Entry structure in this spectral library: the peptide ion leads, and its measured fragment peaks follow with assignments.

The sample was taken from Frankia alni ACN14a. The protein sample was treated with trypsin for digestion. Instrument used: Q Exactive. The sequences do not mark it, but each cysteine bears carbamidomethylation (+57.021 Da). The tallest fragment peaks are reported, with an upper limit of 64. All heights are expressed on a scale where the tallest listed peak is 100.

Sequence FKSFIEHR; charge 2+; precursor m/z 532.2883
-----
129.102=100%
788.405=61% y6
312.178=15% y2
175.119=13% y1
701.374=12% y5
120.081=12% imm. F
276.171=12% b2
84.081=9% imm. K-NH3
554.305=7% y4
458.754=7% y7^2
110.072=6% imm. H
770.396=4% y6-H2O
441.220=4% y3
231.149=4%
771.388=4%
363.204=3% b3
86.097=3% imm. L/I
259.145=2% b2-NH3
728.378=2%
450.242=2% y7-NH3^2
345.193=2% b3-H2O
235.121=2%
295.153=2% y2-NH3
916.499=1% y7
244.130=1%
523.279=1% precursor-H2O^2
394.707=1% y6^2
614.294=1%
258.161=1% b2-H2O
729.397=1%
727.398=1%
449.750=1% y7-H2O^2
-----
How sure: confident

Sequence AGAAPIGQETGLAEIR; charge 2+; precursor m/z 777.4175
-----
1073.559=100% y10
1283.697=97% y12
200.103=81% b3
642.352=76% y12^2
183.149=50% internal PI-CO
759.437=31% y7
243.145=29% a4
888.479=28% y8
1186.645=23% y11
288.203=22% y2
271.140=22% b4
155.082=21%
211.144=19% internal PI
175.119=18% y1
1016.540=17% y9
658.388=16% y6
677.870=13% y13^2
368.191=13% b5
226.119=11%
159.092=10%
129.066=9% b2
268.166=9% internal PIG
488.284=9% y4
396.225=9% internal PIGQ
818.365=9%
339.204=8% internal APIG
798.426=8%
1056.536=8% y10-NH3
633.346=7% y12-H2O^2
1197.519=7%
200.138=7%
949.405=6%
169.097=6% internal AP
481.279=6% b6
525.265=6% internal PIGQE
340.197=6% a5
417.247=6% y3
297.156=5% internal GAAP
689.322=5%
598.816=5%
235.107=5%
1198.546=4%
1266.676=4% y12-NH3
453.283=4% a6
136.076=4%
115.087=4%
860.447=4%
1285.672=4%
561.263=4%
999.525=3%
1265.681=3% y12-H2O
410.241=3%
359.204=3%
141.103=3% internal AP-CO
110.072=3%
1117.545=3%
660.333=3%
1327.622=3%
996.510=3%
601.365=3% y5
988.507=3%
1188.596=3%
1055.553=3% y10-H2O
282.180=3% internal API
-----
How sure: confident

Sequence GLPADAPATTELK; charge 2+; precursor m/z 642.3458
-----
759.425=100% y7
284.124=75% internal PAD
557.294=70% y11^2
120.081=69%
945.489=61% y9
141.102=54%
169.097=54%
921.465=47%
217.082=41%
355.161=41% internal PADA
1016.525=40% y10
733.384=39%
834.430=37%
662.324=35%
143.118=34% a2
830.461=30% y8
175.119=25%
646.352=25%
1068.530=18%
136.076=17%
189.087=15%
276.167=15%
260.197=15% y2
379.208=15%
476.245=14%
265.118=13%
1113.581=13% y11
327.167=13%
993.429=12%
500.750=12%
185.165=12%
147.113=12% y1
171.113=12% b2
247.108=12%
171.077=12%
235.108=11%
364.150=10%
763.371=9%
500.232=9% internal PATTE
129.103=9% y1-H2O
245.096=9%
268.166=8% b3
811.372=8%
885.445=8%
490.288=8% y4
408.713=7%
590.269=7%
185.128=7%
589.328=7%
129.066=7%
157.133=7%
186.125=6%
275.103=5%
591.338=5% y5
102.056=5% imm. E
613.327=5%
427.209=5%
814.415=5%
606.208=5%
380.217=5% y7^2
878.407=5%
548.292=5% y11-H2O^2
854.395=5%
389.241=5% y3
-----
How sure: confident

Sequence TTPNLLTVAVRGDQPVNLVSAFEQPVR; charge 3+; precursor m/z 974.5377
-----
1141.623=100% y21^2
933.479=97% y8
1198.165=75% y22^2
1032.547=58% y9
758.386=57% y6-NH3
325.187=57% internal PNL
212.103=56% internal PN
1360.254=47% y25^2
473.272=47%
1259.676=43% y11
1091.094=41% y20^2
1041.558=40% y19^2
1254.705=26% y23^2
775.411=24% y6
846.450=22% y7
499.299=22% y4
1264.703=21%
956.473=18%
1143.093=17%
1145.632=17% y10
1311.724=17% y24^2
787.935=16%
438.273=16% internal PNLL
1583.854=15% y14
1136.643=14%
1455.796=13% y13
371.240=13% y3
1137.623=12%
1006.040=12% y18^2
1466.792=12% b14
844.477=11%
628.341=11% y5
203.102=11% b2
311.171=10% internal PVN
1133.110=10% y21-NH3^2
957.007=10%
1189.651=10% y22-NH3^2
410.278=9%
521.310=8%
1250.687=8%
632.854=8%
424.255=8% internal PVNL
539.320=7% internal PNLLT
699.378=7%
393.249=7%
622.356=6% b6-H2O
779.425=6%
1351.741=6% y25-NH3^2
1338.741=6% b13
620.376=6%
730.915=6%
527.280=6% b5
297.191=6%
509.271=6% b5-H2O
812.465=6%
604.346=5%
228.134=5% internal NL
827.440=5%
474.282=5%
578.331=5%
701.363=5%
1149.632=5%
937.495=5%
1023.559=5%
-----
How sure: confident

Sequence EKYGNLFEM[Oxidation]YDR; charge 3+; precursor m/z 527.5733
-----
120.081=100% imm. F
665.289=39% y5-CH4SO
175.119=33% y1
136.076=28% imm. Y
729.286=27% y5
129.102=24%
453.208=21% y3
536.247=19% y4-CH4SO
600.244=18% y4
812.356=17% y6-CH4SO
647.277=17%
240.134=16% b2-H2O
499.299=16%
826.396=14%
670.318=14%
143.118=12%
335.134=10% internal YGN
199.181=9%
705.358=8% b6
290.147=8% y2
711.272=8% y5-H2O
825.390=8%
557.232=7%
687.345=7% b6-H2O
876.352=7% y6
321.665=7%
233.165=7%
110.071=6%
574.263=6% b5-H2O
575.248=5% b5-NH3
688.338=5% b6-NH3
592.276=5% b5
668.327=4%
159.092=4%
195.077=4%
173.129=4%
628.293=4%
277.118=4% internal FE
259.076=4%
172.072=4% internal GN
448.219=4% internal YGNL
660.342=4%
227.176=4%
404.205=4%
249.124=4% internal FE-CO
256.144=4%
579.253=3%
211.119=3%
403.198=3% b3-H2O
442.276=3%
420.223=3%
667.317=3%
201.123=3%
770.410=3%
357.189=3%
158.093=3% y1-NH3
814.452=3%
130.066=3%
159.076=3%
268.627=3%
222.123=3%
407.733=3%
284.138=3%
167.082=3%
-----
How sure: confident